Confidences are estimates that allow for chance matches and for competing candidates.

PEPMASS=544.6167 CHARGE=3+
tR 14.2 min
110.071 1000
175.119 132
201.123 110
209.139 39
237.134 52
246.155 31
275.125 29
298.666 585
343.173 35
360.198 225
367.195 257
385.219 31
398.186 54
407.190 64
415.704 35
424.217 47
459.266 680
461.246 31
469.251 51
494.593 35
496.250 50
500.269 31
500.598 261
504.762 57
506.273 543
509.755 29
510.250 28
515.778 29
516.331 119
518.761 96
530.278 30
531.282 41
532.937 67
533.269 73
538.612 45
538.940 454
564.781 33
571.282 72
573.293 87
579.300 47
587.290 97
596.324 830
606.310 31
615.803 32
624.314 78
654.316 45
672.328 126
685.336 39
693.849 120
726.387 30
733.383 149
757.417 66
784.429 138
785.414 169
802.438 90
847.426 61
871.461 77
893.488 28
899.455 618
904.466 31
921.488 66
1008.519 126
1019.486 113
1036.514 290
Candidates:
- DIRGETLNHHVNAR [99%]
PTMs: none | Elemental formula: C67H110N26O22 | Intensity explained: 84% | Organism: Homo sapiens | Neutral mass: 1630.828 Da | Residues the ladder does not order: I2-R3, G4-E5
Annotated peaks: imm(H) (110.071), y1+ (175.119), a2+ (201.123), internal-HV-CO (209.139), internal-HV (237.134), y2+ (246.155), internal-HH (275.125), y5++ (298.666), y3-NH3+ (343.173), y3+ (360.198), y6++ (367.195), b3+ (385.219), y7-NH3++ (415.704), y7++ (424.217), y4+ (459.266), y13+++ (506.273), b9-H2O++ (509.755), b9-NH3++ (510.250), b9++ (518.761), y9++ (531.282), p-H2O+++ (538.612), p-NH3+++ (538.940), b5+ (571.282), y5-NH3+ (579.300), b10++ (587.290), y5+ (596.324), y11-NH3++ (615.803), y11++ (624.314), b6-H2O+ (654.316), b6+ (672.328), b12-NH3++ (685.336), b12++ (693.849), y6+ (733.383), a7+ (757.417), b7+ (785.414), y7+ (847.426), a8+ (871.461), b8+ (899.455), a9+ (1008.519), b9-NH3+ (1019.486), b9+ (1036.514)

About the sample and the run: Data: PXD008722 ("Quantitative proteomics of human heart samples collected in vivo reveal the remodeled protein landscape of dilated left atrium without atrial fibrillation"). Organism: Homo sapiens. Recorded for this sample: material: right atrium biopsy; clinical group: mitral valve regurgitation; fraction: 2. The protease here was trypsin. Setup: Q Exactive, HCD.